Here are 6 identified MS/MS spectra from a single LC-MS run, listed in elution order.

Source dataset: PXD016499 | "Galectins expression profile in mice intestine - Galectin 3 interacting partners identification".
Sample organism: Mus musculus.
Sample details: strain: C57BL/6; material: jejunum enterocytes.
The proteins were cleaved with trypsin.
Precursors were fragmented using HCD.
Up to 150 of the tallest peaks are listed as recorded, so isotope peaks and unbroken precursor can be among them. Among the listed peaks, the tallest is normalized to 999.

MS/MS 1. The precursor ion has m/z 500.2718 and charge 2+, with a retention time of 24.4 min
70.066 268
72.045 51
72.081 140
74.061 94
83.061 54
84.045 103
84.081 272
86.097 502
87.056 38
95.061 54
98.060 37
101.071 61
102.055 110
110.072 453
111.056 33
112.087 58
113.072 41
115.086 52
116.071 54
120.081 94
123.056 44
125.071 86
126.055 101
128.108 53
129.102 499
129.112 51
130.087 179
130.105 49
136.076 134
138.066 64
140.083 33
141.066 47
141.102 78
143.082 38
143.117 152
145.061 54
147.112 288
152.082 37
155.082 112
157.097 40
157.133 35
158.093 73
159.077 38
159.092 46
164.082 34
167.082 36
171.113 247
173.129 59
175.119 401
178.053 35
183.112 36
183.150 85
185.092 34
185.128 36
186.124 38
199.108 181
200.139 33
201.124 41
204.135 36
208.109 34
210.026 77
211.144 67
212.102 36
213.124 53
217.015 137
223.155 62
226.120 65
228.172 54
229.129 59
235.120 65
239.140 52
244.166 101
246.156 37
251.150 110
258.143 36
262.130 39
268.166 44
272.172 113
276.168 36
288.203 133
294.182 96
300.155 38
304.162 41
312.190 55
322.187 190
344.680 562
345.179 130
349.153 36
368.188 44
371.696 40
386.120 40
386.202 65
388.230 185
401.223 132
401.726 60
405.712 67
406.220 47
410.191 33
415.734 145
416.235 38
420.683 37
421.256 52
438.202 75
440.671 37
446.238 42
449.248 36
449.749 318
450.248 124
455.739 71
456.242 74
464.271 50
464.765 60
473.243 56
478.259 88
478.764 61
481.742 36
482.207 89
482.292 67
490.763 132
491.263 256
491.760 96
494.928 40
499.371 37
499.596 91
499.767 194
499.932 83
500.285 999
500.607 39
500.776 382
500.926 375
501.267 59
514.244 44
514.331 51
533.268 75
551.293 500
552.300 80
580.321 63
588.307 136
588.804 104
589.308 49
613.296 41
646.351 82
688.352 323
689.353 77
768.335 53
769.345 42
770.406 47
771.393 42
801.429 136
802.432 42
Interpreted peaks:
  70.066 imm. P
  74.061 a1
  86.097 imm. L/I
  110.072 imm. H
  112.087 imm. R-17
  115.086 internal AA-28
  129.112 imm. R
  136.076 imm. Y
  143.082 internal AA
  158.093 y1-17
  171.113 a2
  175.119 y1
  183.150 internal PL-28
  199.108 b2
  211.144 internal PL
  223.155 internal LH-28
  229.129 y2-17
  246.156 y2
  251.150 internal LH
  294.182 b3-18
  312.190 b3
  344.680 y6^2
  345.179 y6^2+i
  388.230 y4
  401.223 y7^2
  401.726 y7^2+i
  421.256 a4
  449.248 b4
  449.749 y8^2
  450.248 y8^2+i
  491.263 p-18^2
  491.760 p-18^2+i
  551.293 y5
  552.300 y5+i
  688.352 y6
  689.353 y6+i
  801.429 y7
  802.432 y7+i
ID: TPLHYAAAR (high)
Modified residues: none
From protein: Serine/threonine-protein phosphatase 6 regulatory ankyrin repeat subunit B (Ankrd44, B2RXR6)
Protein positions: 738-746
Taxon: Mus musculus

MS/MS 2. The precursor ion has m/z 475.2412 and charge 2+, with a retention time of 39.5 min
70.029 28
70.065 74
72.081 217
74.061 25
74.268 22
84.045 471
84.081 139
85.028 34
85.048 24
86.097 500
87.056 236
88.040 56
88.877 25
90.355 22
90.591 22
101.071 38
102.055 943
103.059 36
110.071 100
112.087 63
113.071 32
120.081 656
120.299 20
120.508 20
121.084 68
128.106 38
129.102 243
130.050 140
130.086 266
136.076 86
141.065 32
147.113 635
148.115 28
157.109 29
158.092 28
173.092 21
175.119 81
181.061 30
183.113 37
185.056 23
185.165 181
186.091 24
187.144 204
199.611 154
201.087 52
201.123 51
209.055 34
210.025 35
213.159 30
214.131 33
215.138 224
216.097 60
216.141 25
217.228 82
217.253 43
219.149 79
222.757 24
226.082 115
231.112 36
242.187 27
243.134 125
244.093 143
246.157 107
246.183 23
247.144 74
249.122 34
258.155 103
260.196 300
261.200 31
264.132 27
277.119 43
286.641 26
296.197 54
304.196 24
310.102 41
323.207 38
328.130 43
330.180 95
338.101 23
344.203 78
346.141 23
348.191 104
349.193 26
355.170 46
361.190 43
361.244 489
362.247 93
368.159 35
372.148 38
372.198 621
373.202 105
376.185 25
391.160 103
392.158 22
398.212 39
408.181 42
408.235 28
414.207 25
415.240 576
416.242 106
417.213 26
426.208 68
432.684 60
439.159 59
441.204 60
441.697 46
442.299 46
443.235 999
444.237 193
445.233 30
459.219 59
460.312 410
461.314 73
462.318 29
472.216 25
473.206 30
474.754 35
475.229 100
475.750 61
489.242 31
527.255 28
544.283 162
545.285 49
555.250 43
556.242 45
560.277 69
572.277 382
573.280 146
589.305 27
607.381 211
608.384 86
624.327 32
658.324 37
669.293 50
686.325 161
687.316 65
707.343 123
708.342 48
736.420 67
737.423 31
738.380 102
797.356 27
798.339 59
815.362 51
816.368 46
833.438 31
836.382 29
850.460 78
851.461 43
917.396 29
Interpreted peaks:
  84.045 imm. E-18
  85.048 imm. E-18+i
  86.097 imm. L/I
  88.040 imm. D
  101.071 imm. Q
  102.055 imm. E
  103.059 imm. E+i
  112.087 imm. R-17
  120.081 imm. F
  121.084 imm. F+i
  157.109 y1-18
  158.092 y1-17
  175.119 y1
  215.138 a2
  216.141 a2+i
  243.134 b2
  246.157 y2
  361.190 y3
  372.198 b3-18
  373.202 b3-18+i
  443.235 b4-18
  444.237 b4-18+i
  472.216 y4-17
  489.242 y4
  560.277 y5
  572.277 b5-17
  573.280 b5-17+i
  589.305 b5
  686.325 b6-18
  707.343 y6
  708.342 y6+i
  836.382 y7
ID: LEFAQDAR (high)
Modified residues: none
From protein: [F-actin]-monooxygenase MICAL1 (Mical1, Q8VDP3)
Protein positions: 349-356
Taxon: Mus musculus
Likely co-fragmented peptide: RTNAENEFVTIK (3+, m/z 474.58): y1 147.113, b2 258.155, y2 260.196, y3 361.244, y4 460.312, y5 607.381, y6 736.420, b7 815.362

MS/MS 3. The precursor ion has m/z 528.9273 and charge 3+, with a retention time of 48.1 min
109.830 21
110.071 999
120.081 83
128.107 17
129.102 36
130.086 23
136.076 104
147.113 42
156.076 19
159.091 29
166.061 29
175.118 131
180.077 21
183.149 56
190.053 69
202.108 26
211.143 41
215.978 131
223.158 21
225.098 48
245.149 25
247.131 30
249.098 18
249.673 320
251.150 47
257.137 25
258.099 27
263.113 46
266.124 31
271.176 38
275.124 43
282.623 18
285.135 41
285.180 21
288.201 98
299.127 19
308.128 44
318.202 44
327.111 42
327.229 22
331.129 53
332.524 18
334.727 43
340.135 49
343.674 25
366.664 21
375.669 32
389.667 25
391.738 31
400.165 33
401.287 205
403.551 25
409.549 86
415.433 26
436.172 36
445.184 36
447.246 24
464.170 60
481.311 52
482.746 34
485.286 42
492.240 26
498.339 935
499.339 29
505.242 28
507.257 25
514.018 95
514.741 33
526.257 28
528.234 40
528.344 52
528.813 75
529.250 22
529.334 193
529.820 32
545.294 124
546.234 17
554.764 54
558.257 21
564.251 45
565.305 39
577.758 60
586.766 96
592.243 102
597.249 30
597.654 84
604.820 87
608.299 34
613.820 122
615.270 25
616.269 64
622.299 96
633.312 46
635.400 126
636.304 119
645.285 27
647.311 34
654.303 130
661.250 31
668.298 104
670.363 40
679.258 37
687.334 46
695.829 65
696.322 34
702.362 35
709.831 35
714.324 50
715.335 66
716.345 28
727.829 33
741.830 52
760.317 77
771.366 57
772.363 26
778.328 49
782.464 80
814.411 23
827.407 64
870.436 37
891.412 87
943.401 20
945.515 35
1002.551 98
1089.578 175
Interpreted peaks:
  129.102 y1-18
  130.086 y1-17
  136.076 imm. Y
  147.113 y1
  159.091 imm. W
  507.257 y4
  608.299 y5
  616.269 b6
  715.335 b7
  771.366 y6
  772.363 y6+i
  814.411 b8
  870.436 y7
ID: GRAEDSVVYTWSSK (fairly high)
Modified residues: none
From protein: 5'-nucleotidase domain-containing protein 1 (Nt5dc1, Q8C5P5)
Protein positions: 394-407
Taxon: Mus musculus

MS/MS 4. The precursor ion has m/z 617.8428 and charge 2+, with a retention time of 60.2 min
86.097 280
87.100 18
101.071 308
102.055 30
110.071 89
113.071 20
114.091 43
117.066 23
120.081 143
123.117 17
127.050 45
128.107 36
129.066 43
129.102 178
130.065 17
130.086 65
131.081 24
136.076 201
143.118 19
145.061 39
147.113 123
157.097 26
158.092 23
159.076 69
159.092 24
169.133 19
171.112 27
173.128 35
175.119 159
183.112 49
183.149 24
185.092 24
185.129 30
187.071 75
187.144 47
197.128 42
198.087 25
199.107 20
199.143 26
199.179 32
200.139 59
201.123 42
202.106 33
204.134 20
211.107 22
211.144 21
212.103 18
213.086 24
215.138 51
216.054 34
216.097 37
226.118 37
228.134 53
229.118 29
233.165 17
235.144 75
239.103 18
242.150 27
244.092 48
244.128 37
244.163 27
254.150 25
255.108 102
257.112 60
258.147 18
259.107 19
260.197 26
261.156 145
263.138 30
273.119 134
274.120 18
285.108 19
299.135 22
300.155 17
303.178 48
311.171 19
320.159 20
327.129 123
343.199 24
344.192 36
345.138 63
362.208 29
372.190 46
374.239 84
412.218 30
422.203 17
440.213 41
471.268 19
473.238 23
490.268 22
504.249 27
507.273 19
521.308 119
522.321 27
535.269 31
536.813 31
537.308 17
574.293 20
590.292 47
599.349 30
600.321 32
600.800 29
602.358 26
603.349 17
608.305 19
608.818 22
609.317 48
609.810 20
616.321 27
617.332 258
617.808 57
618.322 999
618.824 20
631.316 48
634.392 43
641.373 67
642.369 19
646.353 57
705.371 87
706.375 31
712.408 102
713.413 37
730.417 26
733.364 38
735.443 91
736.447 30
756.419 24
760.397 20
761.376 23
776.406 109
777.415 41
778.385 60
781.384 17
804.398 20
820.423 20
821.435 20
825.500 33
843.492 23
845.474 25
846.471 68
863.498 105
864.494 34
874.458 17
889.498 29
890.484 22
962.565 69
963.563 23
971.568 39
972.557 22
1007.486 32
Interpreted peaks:
  86.097 imm. L/I
  87.100 imm. L/I+i
  101.071 imm. Q
  117.066 a2
  120.081 imm. F
  127.050 b2-18
  129.102 y1-18
  130.086 y1-17
  145.061 b2
  147.113 y1
  244.128 y2-17
  255.108 b3-18
  261.156 y2
  273.119 b3
  274.120 b3+i
  343.199 internal QTI
  344.192 a4
  362.208 internal TIF
  372.190 b4
  374.239 y3
  490.268 internal QTIF
  521.308 y4
  536.813 y9-18^2
  634.392 y5
  735.443 y6
  736.447 y6+i
  846.471 y7-17
  863.498 y7
  864.494 y7+i
  962.565 y8
  963.563 y8+i
ID: GSQVQTIFLNK (high)
Modified residues: none
From protein: NACHT, LRR and PYD domains-containing protein 6 (Nlrp6, Q91WS2)
Protein positions: 470-480
Taxon: Mus musculus

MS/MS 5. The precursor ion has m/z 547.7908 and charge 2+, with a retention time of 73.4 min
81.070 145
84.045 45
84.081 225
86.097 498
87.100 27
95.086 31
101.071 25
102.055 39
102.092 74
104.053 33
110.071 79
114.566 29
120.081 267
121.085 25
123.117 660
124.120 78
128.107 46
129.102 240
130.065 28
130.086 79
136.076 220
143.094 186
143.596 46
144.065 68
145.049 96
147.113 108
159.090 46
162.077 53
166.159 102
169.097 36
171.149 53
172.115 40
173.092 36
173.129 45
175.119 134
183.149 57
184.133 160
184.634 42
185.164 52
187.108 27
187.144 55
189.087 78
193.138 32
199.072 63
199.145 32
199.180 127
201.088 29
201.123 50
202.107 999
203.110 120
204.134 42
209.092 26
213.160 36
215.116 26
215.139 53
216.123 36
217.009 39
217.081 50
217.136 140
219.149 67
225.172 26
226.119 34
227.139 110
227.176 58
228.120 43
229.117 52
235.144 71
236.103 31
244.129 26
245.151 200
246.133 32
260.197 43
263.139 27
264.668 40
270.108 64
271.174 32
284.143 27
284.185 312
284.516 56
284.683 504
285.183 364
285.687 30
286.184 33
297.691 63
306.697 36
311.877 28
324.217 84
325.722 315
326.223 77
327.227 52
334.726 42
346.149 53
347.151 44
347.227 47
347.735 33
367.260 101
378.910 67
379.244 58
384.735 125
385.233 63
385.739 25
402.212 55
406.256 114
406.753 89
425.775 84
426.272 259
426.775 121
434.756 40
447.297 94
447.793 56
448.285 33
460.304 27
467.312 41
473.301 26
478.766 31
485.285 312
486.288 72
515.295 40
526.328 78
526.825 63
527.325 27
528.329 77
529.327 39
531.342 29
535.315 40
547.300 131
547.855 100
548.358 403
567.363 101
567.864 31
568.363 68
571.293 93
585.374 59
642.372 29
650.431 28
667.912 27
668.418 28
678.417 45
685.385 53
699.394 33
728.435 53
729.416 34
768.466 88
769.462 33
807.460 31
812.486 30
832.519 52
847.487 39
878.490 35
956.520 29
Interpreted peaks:
  84.045 imm. E-18
  84.081 imm. K-17
  86.097 imm. L/I
  87.100 imm. L/I+i
  102.055 imm. E
  120.081 imm. F
  121.085 imm. F+i
  129.102 y1-18
  130.086 y1-17
  147.113 y1
  189.087 a2
  199.072 b2-18
  217.081 b2
  260.197 y2
  270.108 b3-18
  347.227 y3
  531.342 y5
  678.417 y6
  807.460 y7
  878.490 y8
ID: DTAEFAISIK (fairly high)
Modified residues: none
From protein: Proto-oncogene vav (Vav1, P27870)
Protein positions: 701-710
Taxon: Mus musculus

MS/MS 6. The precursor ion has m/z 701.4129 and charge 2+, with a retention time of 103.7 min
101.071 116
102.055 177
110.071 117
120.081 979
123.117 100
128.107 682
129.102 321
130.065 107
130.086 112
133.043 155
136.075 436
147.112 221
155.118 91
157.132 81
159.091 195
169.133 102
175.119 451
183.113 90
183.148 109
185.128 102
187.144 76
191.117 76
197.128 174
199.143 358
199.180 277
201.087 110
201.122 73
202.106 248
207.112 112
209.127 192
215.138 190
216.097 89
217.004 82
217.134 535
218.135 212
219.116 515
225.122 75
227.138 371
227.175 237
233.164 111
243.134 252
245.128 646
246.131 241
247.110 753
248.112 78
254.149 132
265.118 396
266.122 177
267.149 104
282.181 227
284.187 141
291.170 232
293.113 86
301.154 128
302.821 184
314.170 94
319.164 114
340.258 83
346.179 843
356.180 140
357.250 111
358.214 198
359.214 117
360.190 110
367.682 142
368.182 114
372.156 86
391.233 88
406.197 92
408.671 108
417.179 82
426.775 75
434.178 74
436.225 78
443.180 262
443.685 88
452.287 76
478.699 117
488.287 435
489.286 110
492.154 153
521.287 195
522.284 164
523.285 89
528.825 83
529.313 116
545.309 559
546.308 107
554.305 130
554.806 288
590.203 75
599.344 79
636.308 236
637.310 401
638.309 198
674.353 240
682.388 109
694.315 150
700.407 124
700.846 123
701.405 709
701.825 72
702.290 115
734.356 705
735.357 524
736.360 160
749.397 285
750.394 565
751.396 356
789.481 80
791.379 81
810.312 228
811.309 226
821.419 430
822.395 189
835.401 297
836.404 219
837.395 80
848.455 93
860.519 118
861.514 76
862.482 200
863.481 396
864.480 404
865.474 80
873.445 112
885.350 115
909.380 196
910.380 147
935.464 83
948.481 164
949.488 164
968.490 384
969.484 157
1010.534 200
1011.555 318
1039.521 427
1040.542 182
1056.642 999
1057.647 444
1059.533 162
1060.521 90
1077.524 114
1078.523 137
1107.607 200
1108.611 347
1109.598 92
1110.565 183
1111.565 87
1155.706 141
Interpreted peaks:
  120.081 imm. F
  129.102 y1-18
  130.086 y1-17
  147.112 y1
  183.113 b2-64
  219.116 a2
  247.110 b2
  248.112 b2+i
  282.181 b3-64
  346.179 b3
  357.250 y3
  528.825 y10^2
  701.405 p^2
  789.481 y7
  860.519 y8
  1056.642 y10
  1057.647 y10+i
  1155.706 y11
ID: M(+15.99)VVPVAALFTPLK (fairly high)
Modified residues: oxidation on M1
From protein: Protein transport protein Sec23A (Sec23a, Q01405)
Protein positions: 34-46
Taxon: Mus musculus